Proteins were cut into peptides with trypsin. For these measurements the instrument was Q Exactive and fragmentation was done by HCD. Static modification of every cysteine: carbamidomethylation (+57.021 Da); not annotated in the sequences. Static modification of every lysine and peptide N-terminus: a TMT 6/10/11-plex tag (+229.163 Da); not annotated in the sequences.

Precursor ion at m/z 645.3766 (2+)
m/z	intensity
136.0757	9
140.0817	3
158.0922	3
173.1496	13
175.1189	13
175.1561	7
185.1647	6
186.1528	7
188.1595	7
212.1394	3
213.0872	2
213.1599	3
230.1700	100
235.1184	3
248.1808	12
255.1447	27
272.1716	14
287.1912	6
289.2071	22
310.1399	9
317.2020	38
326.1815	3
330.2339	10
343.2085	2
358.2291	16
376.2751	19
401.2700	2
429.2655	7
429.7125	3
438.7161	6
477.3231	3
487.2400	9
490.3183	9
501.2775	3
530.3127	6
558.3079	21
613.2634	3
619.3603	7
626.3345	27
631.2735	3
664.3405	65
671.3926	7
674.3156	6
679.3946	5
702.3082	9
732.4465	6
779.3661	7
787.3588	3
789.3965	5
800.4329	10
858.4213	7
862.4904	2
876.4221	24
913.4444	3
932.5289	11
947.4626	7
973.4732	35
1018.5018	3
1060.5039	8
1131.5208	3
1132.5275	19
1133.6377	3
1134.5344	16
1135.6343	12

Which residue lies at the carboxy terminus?
Lysine, symbol K.

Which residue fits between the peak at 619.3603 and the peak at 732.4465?
The spacing of 113.0862 matches leucine or isoleucine (L/I), whose residue mass is 113.0841.

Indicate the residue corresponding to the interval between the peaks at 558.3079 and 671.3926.
Delta = 113.0847; match: leucine or isoleucine (L/I) (residue mass 113.0841).

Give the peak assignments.
intact tag (230.1700), a(1)+ (330.2339), b(1)+ (358.2291), y(1)+ (376.2751), a(2)+ (401.2700), b(2)+ (429.2655), y(2)+ (490.3183), a(3)+ (530.3127), b(3)+ (558.3079), y(3)+ (619.3603), b(4)+ (671.3926), y(4)+ (732.4465), b(5)+ (800.4329), y(6)+ (932.5289)

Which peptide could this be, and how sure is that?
{"QAEIENK": 0.99}

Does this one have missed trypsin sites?
Missed sites: 0.